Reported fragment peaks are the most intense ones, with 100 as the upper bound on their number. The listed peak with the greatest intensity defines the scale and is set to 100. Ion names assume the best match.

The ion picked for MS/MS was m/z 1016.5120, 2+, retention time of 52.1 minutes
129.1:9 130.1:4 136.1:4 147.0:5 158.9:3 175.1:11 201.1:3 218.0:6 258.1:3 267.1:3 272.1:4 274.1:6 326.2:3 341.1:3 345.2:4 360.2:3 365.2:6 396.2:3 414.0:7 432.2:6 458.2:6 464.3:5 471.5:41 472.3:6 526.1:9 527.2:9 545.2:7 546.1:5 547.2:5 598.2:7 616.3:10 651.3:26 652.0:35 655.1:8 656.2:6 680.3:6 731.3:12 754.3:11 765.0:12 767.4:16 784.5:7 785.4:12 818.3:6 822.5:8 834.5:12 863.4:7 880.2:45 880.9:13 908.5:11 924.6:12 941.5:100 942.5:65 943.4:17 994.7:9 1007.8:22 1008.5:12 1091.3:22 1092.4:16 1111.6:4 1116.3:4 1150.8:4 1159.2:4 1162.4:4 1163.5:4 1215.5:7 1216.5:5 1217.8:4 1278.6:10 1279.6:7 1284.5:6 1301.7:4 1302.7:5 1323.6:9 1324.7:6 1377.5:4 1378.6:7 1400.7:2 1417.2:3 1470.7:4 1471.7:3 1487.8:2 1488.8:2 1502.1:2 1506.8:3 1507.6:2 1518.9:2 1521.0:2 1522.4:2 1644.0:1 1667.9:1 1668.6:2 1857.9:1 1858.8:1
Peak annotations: 175.1 is y1 +R, 941.5 is y8, 1301.7 is y11 +MND, 651.3 is y11(2+), 1487.8 is y13 +AD, 880.2 is y16(2+) +ASL, 158.9 is b2 +SA, 274.1 is b3 +D, 345.2 is b4 +A, 432.2 is b5 +S, 545.2 is b6 +L, 616.3 is b7 +A, 731.3 is b8 +D, 1091.3 is b11 +MND, 1857.9 is b18, 1470.7 is y13-NH3, 414.0 is b5-H2O, 527.2 is b6-H2O, 598.2 is b7-H2O, 1008.5 is parent-NH3(2+), 942.5 is y8 isotope, 1092.4 is b11 isotope, 1471.7 is y13-NH3 isotope, 1488.8 is y13 isotope, 1858.8 is b18 isotope
Peptide call: SADASLADMNDPSLITVRR
Estimated confidence: confident, 99%
Mods: none; Chemical formula: C83H142N26O31S; Calculated monoisotopic mass: 2031.0055 Da; Explained intensity: 44%; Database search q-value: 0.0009; Order taken from the database: S1-A2, M9-D11, P12-R18

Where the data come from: Proteins were subjected to digestion with trypsin. Fragmentation by HCD; spectra measured on Orbitrap Fusion. Fragment m/z values are accurate only to about 0.5.